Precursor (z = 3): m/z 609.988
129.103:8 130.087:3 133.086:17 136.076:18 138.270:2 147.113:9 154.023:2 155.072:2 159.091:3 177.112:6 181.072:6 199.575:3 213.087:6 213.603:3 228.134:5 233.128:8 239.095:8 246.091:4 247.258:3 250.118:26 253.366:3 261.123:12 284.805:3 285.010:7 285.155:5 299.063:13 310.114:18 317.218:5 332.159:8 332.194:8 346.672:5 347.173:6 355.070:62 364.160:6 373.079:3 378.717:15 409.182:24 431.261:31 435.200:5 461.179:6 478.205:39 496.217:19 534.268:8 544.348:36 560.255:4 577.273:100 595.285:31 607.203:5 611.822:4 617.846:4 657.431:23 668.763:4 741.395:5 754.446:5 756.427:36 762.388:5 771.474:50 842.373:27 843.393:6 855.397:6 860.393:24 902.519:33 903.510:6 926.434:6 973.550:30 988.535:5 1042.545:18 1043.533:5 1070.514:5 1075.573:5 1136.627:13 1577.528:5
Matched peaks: 129.103 (y1-H2O); 130.087 (y1-NH3); 136.076 (Imm-Y); 147.113 (y1); 181.072 (b1); 228.134 (internal NL); 233.128 (internal PY-CO); 246.091 (internal MN); 261.123 (internal PY); 285.155 (internal LNG); 310.114 (b2); 317.218 (y3); 332.159 (internal PYA); 346.672 (b6 2+); 409.182 (b3); 431.261 (y4); 478.205 (b4-H2O); 496.217 (b4); 544.348 (y5); 577.273 (b5-H2O); 595.285 (b5); 657.431 (y6); 754.446 (y7-NH3); 771.474 (y7); 855.397 (b7); 902.519 (y8); 926.434 (b8); 973.550 (y9); 1136.627 (y10)
Ranking:
  [+43.0058]-HEVSVPYAMNLLNGIK [confident]
Chemical formula: C81H130N22O24S; Calculated monoisotopic mass: 1826.9349 Da; Bonds covered: 14 of 15; Protein match: RNA-binding protein 7 (RBM7, Q9Y580); Residues: 59-74; Taxon: Homo sapiens; Observed mass: 1826.942 Da; Order taken from the database: G14-I15

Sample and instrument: The sample comes from Homo sapiens. Protein digestion was performed with trypsin. Method used for fragmentation: HCD.